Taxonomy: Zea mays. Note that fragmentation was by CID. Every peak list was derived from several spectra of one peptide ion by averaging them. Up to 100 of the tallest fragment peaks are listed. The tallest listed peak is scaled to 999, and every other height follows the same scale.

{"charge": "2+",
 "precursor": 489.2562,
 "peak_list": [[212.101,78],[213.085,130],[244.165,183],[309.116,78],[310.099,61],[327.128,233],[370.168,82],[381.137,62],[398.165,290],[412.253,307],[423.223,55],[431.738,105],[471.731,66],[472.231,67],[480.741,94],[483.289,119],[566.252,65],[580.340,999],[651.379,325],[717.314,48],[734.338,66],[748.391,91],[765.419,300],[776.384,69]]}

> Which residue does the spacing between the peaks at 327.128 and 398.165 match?
The gap comes to 71.037. The residue that fits is alanine (A), residue mass 71.037.

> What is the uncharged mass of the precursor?
Neutral mass = 2 × (m/z − 1.00728) = 976.498 Da.

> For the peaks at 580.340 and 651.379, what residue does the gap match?
Observed 71.039, residue mass 71.037, matched to alanine (A).

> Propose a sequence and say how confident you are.
DPNAPAPAPK - confident

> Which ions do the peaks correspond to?
212.101 -> internal PN; 213.085 -> b2; 244.165 -> y2; 309.116 -> b3-H2O; 310.099 -> b3-NH3; 327.128 -> b3; 370.168 -> a4; 381.137 -> b4-NH3; 398.165 -> b4; 412.253 -> y4; 423.223 -> y9-NH3²⁺; 431.738 -> y9²⁺; 480.741 -> parent-NH3²⁺; 483.289 -> y5; 566.252 -> b6; 580.340 -> y6; 651.379 -> y7; 717.314 -> b8-NH3; 734.338 -> b8; 748.391 -> y8-NH3; 765.419 -> y8

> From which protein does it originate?
HMG-Y-related protein A (HMGIY2, Q9FYS5), residues 98 to 107.

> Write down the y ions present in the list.
y2, y4, y5, y6, y7, y8 and y9.